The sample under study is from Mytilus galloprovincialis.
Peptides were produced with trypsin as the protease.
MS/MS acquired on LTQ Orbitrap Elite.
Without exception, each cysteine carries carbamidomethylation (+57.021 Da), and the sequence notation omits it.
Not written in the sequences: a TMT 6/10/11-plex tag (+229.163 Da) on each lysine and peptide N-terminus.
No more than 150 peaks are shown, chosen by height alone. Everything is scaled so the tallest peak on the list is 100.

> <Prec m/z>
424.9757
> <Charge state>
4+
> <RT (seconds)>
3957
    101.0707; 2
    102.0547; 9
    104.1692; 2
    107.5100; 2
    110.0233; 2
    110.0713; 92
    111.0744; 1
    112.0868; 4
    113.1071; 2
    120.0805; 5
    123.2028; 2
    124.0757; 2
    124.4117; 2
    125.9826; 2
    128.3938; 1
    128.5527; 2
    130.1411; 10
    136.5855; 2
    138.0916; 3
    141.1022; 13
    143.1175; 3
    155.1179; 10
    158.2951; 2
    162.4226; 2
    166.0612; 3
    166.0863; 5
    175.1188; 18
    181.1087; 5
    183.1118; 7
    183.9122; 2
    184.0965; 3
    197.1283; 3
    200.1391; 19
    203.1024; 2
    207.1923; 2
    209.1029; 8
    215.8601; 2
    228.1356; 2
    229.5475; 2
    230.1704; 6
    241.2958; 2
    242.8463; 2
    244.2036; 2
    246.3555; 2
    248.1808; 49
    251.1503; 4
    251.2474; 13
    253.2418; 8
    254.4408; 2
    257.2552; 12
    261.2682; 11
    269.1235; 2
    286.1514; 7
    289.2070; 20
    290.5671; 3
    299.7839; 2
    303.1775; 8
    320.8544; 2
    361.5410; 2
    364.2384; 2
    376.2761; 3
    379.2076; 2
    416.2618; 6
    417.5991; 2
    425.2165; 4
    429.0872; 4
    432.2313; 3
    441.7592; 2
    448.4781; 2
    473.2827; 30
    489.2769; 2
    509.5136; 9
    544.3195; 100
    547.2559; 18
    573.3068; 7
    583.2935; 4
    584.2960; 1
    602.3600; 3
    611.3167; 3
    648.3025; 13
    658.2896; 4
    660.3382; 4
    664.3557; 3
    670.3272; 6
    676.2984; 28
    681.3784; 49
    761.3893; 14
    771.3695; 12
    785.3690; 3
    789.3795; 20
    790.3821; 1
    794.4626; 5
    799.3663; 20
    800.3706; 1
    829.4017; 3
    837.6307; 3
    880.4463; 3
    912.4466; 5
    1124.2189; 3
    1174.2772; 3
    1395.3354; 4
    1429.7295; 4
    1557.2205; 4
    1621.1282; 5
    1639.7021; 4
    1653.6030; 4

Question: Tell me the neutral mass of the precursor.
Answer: In daltons, 1695.874, from (m/z − 1.00728) × 4.

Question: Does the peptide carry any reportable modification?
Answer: Negative.

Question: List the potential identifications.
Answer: {"NLSDDEIHAGLQR": 0.99}

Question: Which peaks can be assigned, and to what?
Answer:
110.07 → imm. H
681.38 → y6
473.28 → y4
175.12 → y1
130.14 → reporter
102.05 → imm. E
303.18 → y2
286.15 → y2-NH3
230.17 → intact tag
416.26 → y3
794.46 → y7
112.09 → imm. R-NH3
664.36 → y6-NH3
101.07 → imm. Q
379.21 → IHAG internal
111.07 → imm. H iso1